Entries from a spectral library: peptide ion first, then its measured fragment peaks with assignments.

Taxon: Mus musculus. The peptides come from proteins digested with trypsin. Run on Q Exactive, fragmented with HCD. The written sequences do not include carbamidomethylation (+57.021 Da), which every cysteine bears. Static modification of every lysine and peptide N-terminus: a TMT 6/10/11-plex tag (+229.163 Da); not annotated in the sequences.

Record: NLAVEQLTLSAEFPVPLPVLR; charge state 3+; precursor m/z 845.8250
102.06	67	imm(E)
104.05	9	?
110.07	26	?
120.08	18	imm(F)
159.08	12	?
169.06	22	?
169.13	14	?
175.12	12	y1
187.07	19	?
187.14	9	?
197.13	30	?
199.07	45	?
209.10	11	?
213.09	8	?
215.14	18	?
217.08	18	?
228.13	9	?
230.17	37	cleaved tag
240.10	8	?
243.13	18	?
248.18	9	?
258.11	9	?
270.11	16	internal SAE-H2O
288.12	16	internal SAE
298.10	100	?
312.15	9	?
314.20	8	?
316.11	92	?
325.19	11	?
326.17	8	?
376.28	23	?
378.73	10	?
429.20	30	?
433.30	20	?
457.30	10	b2
467.30	16	y4-NH3
484.32	15	y4
499.30	9	?
520.33	37	?
528.33	37	b3
540.81	9	?
549.82	11	?
627.40	53	b4
657.39	30	?
658.39	34	?
694.46	36	y6
728.42	27	?
729.43	36	?
756.44	39	b5
774.40	9	?
865.48	10	?
866.49	17	b6-H2O
867.49	19	b6-H2O isotope
884.50	52	b6
890.58	80	y8
997.59	12	b7
1013.55	15	?
1014.56	17	?
1037.65	23	y9
1080.62	15	b8-H2O
1098.63	11	b8
1166.69	10	y10
1227.67	9	?
1324.76	10	y12
Chance of being right: 90%

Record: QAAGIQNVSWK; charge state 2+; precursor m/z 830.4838
100.10	1	?
100.10	2	?
101.07	3	imm(Q)
156.12	2	?
159.09	6	imm(W)
173.15	12	?
176.16	11	?
186.15	6	?
188.16	9	?
200.10	1	internal AAG
226.08	3	?
230.17	100	cleaved tag
242.15	3	internal IQ
243.11	6	internal QN
247.20	8	?
248.18	4	?
285.19	2	?
313.19	2	internal AAGI
325.15	2	?
330.23	31	a1
357.23	2	?
358.23	58	b1
376.28	45	y1
401.27	13	a2
429.27	41	b2
472.31	6	a3
487.31	4	?
500.30	30	b3
557.32	52	b4
562.36	30	y2
631.34	1	?
631.38	3	y3-H2O
642.41	15	a5
649.39	45	y3
670.41	28	b5
687.44	3	?
748.46	11	y4
770.47	4	a6
798.47	19	b6
821.48	3	prec-H2O²⁺
821.97	13	prec-NH3²⁺
845.47	3	y5-NH3
862.50	15	y5
884.52	5	a7
912.51	27	b7
966.56	2	?
972.55	3	y6-H2O
973.53	4	y6-NH3
983.58	4	a8
990.56	14	y6
1011.58	18	b8
1080.60	3	b9-H2O
1098.61	10	b9
1103.64	3	y7
1160.66	12	y8
1231.70	9	y9
1302.74	9	y10
1430.80	3	?
1485.80	3	?
1486.82	4	?
1487.82	4	?
1502.83	14	?
1504.84	14	?
1505.84	16	?
Chance of being right: 99%